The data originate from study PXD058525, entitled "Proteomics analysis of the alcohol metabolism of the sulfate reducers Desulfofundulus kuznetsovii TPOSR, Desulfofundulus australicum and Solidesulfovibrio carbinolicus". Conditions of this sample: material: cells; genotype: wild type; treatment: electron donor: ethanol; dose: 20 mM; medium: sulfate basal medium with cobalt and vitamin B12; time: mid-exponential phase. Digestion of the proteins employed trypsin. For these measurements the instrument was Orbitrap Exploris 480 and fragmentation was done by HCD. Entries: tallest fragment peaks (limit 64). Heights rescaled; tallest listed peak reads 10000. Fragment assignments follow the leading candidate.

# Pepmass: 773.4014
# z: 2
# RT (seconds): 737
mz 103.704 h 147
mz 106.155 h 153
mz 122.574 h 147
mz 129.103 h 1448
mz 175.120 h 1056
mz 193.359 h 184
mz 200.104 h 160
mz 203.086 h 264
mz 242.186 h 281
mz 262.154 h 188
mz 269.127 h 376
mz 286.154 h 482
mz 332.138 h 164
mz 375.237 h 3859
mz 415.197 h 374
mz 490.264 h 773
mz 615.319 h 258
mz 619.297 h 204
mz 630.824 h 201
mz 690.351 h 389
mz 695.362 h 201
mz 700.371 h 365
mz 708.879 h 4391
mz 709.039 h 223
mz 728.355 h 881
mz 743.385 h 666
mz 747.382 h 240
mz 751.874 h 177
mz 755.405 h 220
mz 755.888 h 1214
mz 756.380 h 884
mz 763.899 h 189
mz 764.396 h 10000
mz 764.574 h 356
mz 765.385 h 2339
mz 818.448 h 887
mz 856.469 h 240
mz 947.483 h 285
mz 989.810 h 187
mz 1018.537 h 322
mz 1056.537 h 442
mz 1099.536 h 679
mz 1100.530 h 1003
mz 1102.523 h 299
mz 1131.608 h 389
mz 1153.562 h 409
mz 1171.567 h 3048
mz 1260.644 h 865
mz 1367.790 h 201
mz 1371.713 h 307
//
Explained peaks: 175.120 y1 | 262.154 y2 | 375.237 y3 | 490.264 y4 | 619.297 y5 | 690.351 y6 | 818.448 y7 | 947.483 y8 | 1018.537 y9 | 1131.608 y10 | 1260.644 y11 | 630.824 y11++ | 708.879 y12++ | 286.154 b2 | 415.197 b3 | 728.355 b6 | 856.469 b7 | 1056.537 b9 | 1171.567 b10 | 700.371 y12-NH3++ | 269.127 b2-NH3 | 1153.562 b10-H2O | 764.396 precursor-H2O++
Leading candidate: ERELAEKAEDLSR
Confidence: very strong
Molecular formula: C63H108N20O25
Precursor mass error: +5.7 ppm
Share of listed intensity explained: 71%
Cleavages seen: 12 of 12
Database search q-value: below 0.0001
From protein: Ribonuclease Y (rny, A0A4P6HP30)
Residues: 122-134
Measured neutral mass: 1544.788 Da
Order taken from the database: none